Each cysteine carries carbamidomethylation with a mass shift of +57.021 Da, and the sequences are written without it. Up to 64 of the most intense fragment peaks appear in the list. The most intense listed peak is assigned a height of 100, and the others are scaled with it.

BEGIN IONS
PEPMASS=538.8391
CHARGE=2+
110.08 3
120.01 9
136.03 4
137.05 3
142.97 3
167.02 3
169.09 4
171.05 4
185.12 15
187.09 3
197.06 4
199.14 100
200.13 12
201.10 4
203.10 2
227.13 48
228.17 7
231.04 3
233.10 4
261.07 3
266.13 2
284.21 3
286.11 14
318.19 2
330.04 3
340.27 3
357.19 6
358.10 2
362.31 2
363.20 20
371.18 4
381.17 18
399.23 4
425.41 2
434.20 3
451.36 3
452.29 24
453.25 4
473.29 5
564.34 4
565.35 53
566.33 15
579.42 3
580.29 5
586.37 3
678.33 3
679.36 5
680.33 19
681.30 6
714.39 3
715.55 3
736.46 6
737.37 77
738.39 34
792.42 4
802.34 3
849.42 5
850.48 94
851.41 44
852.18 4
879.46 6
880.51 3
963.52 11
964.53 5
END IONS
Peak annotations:
a2 199.14
y8 850.48
y7 737.37
y5 565.35
b2 227.13
y8 13C 851.41
y7 13C 738.39
y4 452.29
y3-H2O 363.20
y6 680.33
y3 381.17
y5 13C 566.33
y1 185.12
y9 963.52
y6 13C 681.30
y9 13C 964.53
y4 13C 453.25
y2 284.21
b7-H2O 678.33
y4-H2O 434.20
b3 340.27
y2-H2O 266.13
Best hit: LLLGDLAPVR(+10.01), 99%
Chemical formula: C43[13C]6H87N9[15N]4O13; Monoisotopic mass: 1075.6629 Da; Explained intensity: 77%; Bonds covered: 9 of 9; Organism: Homo sapiens; Neutral mass: 1075.664 Da

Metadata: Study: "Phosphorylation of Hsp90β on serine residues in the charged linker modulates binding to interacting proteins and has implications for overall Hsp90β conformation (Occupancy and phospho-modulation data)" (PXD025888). Taxon: Homo sapiens. For these measurements the instrument was Orbitrap Fusion. The fragment scans are low resolution (about ±0.5 m/z).